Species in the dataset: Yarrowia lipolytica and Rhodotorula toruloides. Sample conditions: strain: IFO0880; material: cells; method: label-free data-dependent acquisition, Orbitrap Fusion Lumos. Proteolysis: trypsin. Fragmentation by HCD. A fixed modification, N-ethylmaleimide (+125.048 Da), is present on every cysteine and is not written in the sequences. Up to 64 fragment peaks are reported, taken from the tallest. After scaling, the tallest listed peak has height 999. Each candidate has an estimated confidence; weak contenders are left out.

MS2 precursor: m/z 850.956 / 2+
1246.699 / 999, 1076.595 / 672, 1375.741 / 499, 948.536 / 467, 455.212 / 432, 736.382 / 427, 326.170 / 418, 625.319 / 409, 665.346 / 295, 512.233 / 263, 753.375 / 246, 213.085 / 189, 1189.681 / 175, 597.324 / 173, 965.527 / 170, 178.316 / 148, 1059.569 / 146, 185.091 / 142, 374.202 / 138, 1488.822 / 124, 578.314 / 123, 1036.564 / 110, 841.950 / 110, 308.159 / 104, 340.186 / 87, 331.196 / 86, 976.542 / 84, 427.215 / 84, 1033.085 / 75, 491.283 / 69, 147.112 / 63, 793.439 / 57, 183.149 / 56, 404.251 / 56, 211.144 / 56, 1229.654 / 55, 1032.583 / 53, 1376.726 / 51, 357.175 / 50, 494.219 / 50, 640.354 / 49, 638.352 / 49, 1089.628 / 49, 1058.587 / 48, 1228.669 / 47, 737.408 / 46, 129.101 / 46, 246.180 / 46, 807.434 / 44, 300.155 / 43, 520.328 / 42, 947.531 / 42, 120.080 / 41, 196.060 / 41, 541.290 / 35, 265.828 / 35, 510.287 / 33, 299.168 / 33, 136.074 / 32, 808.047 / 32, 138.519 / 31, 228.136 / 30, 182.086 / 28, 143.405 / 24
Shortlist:
#1 DPLEGLQVLASSSSAVK | 0.99
Molecular formula: C73H125N19O27 | Calculated monoisotopic mass: 1699.8992 Da | Bonds covered: 14 of 16 | Protein match: BY PROTMAP: gi|472581879|gb|EMS19594.1| checkpoint serine/threonine-protein kinase [Rhodosporidium toruloides NP11] gi|647402867|emb|CDR49069.1| RHTO0S22e02476g1_1 [Rhodosporidium toruloides] (FGENESH: predicted gene_15.116, A0A0K3CMT0) | Protein's organism: Rhodotorula toruloides
Peak assignments:
129.101,y1-H2O
147.112,y1
183.149,int PL-CO
185.091,a2
211.144,int PL
213.085,b2
228.136,int QV
246.180,y2
299.168,int GLQ
300.155,int LEG
308.159,b3-H2O
326.170,b3
340.186,int PLE
404.251,y4
427.215,a4
455.212,b4
491.283,y5
494.219,b5-H2O
512.233,b5
578.314,y6
597.324,a6
625.319,b6
638.352,int PLEGLQ
665.346,y7
736.382,y8
753.375,b7
793.439,y16²⁺
841.950,prec-H2O²⁺
948.536,y10
965.527,b9
1036.564,b10
1058.587,y11-H2O
1059.569,y11-NH3
1076.595,y11
1189.681,y12
1246.699,y13
1375.741,y14
1488.822,y15